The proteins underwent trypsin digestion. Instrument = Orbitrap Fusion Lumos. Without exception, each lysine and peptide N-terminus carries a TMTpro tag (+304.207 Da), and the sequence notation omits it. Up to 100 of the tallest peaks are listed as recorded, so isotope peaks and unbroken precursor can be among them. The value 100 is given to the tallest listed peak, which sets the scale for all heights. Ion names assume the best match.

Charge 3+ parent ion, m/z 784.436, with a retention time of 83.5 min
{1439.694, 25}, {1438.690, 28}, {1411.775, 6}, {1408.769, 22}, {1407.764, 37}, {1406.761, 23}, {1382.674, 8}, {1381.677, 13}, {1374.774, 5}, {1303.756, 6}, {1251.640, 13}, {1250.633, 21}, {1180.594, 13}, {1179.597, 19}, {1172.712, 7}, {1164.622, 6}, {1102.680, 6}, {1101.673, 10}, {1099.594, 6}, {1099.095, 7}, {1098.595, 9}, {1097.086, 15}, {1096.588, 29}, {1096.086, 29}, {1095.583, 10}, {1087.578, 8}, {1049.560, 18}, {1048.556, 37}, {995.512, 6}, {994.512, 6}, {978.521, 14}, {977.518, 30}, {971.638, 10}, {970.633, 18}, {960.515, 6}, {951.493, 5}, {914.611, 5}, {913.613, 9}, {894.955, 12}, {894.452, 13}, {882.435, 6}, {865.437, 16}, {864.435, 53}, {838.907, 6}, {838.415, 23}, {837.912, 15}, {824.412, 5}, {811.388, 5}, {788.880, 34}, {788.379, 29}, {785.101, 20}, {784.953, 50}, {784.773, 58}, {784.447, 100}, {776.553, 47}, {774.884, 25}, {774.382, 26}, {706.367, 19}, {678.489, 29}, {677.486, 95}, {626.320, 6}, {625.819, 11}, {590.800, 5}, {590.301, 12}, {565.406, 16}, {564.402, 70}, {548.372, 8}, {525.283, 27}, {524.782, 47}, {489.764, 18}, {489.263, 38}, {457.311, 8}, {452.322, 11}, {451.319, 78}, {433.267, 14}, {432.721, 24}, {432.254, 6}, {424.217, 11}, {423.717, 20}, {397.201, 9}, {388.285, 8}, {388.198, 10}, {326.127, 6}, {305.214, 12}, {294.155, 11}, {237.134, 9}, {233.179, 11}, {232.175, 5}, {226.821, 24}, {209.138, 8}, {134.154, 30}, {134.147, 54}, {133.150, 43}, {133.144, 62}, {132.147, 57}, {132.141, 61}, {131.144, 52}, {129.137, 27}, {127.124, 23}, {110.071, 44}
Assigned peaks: immonium H (110.071), reporter ion (127.124), reporter ion (129.137), reporter ion (131.144), reporter ion (132.141), reporter ion (132.147), reporter ion (133.144), reporter ion (133.150), reporter ion (134.147), reporter ion (134.154), int(HV-CO) (209.138), int(HV) (237.134), int(GHV) (294.155), whole tag (305.214), int(MGH) (326.127), b1 (433.267), y1 (451.319), y1 13C (452.322), y5++ (457.311), y2 (564.402), y2 13C (565.406), y3 (677.486), y3 13C (678.489), b4 (706.367), y4 (776.553), b13++ (788.379), b13++ 13C (788.880), b14++ (837.912), b14++ 13C (838.415), b6 (864.435), b6 13C (865.437), b15++ (894.452), b15++ 13C (894.955), y5 (913.613), y5 13C (914.611), y6 (970.633), y6 13C (971.638), b7 (977.518), b7 13C (978.521), b8 (1048.556), b8 13C (1049.560), y7 (1101.673), y7 13C (1102.680), y8 (1172.712), b9 (1179.597), b9 13C (1180.594), b10 (1250.633), b10 13C (1251.640), y9 (1303.756), b11 (1381.677), b11 13C (1382.674), b12 (1438.690), b12 13C (1439.694)
Putative peptide: QGTDSALAMAMGHVILK, almost certain, 99%
Modified residues: only the fixed ones
Share of listed intensity explained: 62%
Bond coverage: 13 of 16
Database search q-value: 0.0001
Residues the ladder does not order: G2-D4, S5-A6